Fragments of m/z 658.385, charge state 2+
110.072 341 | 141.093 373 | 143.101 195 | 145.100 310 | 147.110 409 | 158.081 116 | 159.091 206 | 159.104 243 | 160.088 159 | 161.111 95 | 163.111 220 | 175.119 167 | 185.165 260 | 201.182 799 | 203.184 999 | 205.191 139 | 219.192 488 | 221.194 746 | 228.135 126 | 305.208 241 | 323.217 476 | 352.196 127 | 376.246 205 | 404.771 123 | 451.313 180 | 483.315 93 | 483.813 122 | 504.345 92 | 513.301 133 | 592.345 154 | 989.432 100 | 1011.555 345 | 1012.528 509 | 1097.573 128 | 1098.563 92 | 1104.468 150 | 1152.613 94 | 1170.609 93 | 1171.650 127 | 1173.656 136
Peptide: (itraq8)-GTVIQSGPPR
Match confidence: uncertain
Could also be: none
Fragment annotation: y1 (175.119) | y3-NH3 (352.196)

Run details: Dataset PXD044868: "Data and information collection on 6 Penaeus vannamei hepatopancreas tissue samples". Organism of origin: Penaeus vannamei. The protease used was trypsin. The instrument in this experiment was Q Exactive HF.